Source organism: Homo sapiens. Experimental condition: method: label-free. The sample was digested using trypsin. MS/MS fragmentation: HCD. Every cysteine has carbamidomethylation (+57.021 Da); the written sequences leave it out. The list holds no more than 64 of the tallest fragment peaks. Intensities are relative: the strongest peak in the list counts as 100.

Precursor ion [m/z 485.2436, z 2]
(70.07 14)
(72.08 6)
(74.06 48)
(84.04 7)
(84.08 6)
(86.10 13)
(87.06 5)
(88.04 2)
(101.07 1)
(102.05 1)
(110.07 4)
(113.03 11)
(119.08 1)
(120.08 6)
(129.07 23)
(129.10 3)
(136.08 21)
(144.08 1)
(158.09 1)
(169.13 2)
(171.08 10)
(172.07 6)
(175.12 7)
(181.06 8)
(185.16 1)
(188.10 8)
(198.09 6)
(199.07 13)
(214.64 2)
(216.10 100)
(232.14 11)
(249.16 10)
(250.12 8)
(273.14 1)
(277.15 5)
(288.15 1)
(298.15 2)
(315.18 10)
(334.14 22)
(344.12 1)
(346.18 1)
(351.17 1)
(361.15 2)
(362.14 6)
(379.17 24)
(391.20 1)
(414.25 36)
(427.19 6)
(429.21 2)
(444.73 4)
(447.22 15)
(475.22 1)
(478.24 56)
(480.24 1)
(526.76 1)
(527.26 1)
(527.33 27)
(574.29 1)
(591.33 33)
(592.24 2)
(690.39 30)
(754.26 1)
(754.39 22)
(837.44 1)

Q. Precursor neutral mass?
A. Evaluating 2 × (m/z − 1.00728) gives 968.473 Da.

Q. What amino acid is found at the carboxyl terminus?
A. Arginine, written R.

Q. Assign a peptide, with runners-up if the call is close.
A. TNYLVM[+15.9949]GR
Reliability: 99%

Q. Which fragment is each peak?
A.
175.12 → y1
232.14 → y2
478.24 → y4
591.33 → y5
754.39 → y6
216.10 → b2
158.09 → y1-17
315.18 → y3-64
414.25 → y4-64
527.33 → y5-64
690.39 → y6-64
198.09 → b2-18
199.07 → b2-17
361.15 → b3-18
362.14 → b3-17
475.22 → b4-17
74.06 → a1
188.10 → a2
351.17 → a3
249.16 → internal YL-28
277.15 → internal YL
391.20 → internal NYL
72.08 → Imm-V
86.10 → Imm-L/I
87.06 → Imm-N
136.08 → Imm-Y

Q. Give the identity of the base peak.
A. The ion observed at m/z 216.10 is b2. It represents the first 2 residues (TN), charge 1+.